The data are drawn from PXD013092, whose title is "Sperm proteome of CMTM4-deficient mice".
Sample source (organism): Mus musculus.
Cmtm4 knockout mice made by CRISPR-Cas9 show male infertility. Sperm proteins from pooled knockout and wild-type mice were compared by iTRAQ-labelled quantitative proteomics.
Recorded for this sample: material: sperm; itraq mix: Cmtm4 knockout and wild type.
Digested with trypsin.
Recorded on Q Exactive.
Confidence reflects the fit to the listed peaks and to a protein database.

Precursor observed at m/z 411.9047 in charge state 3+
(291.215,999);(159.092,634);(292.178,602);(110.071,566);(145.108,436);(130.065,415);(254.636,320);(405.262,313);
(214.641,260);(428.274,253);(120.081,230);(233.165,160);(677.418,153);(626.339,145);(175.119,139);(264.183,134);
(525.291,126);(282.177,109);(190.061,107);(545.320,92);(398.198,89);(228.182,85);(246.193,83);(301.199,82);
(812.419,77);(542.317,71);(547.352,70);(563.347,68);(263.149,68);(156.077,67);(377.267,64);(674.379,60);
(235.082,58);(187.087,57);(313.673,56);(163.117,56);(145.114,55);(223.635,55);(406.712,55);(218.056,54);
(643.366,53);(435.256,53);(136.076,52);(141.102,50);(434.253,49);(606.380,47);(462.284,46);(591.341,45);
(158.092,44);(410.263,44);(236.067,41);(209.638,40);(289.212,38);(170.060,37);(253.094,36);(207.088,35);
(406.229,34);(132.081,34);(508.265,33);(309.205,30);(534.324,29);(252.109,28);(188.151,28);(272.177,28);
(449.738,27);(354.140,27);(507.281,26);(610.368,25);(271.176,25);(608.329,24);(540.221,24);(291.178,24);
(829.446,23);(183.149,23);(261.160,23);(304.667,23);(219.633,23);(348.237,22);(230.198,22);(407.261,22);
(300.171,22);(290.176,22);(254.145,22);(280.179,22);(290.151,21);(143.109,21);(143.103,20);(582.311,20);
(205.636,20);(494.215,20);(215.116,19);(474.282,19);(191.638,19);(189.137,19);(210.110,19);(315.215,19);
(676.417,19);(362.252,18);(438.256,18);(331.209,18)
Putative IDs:
  (itraq4)-FIWTNHK(itraq4) 99%
Chemical formula: C54[13C]6H88N14[15N]2O12; Monoisotopic mass: 1232.6910 Da; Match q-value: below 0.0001; Taxon: Mus musculus; Precursor neutral mass: 1232.692 Da; Stretches of unproven order: none
Peaks accounted for: Imm-H 110.071; Imm-F 120.081; tag ion 145.108; Imm-W 159.092; y2^2 214.641; NH internal 252.109; y3-17^2 263.149; a1 264.183; IW-28 internal 272.177; y1 291.215; b1 292.178; IW internal 300.171; y4-17^2 313.673; a2 377.267; b2 405.262; prec-17^3 406.229; y5-17^2 406.712; y2-18 410.263; y2 428.274; y3-17 525.291; y3 542.317; a3 563.347; b3 591.341; y4-17 626.339; y4 643.366; b4-18 674.379; y5-17 812.419; y5 829.446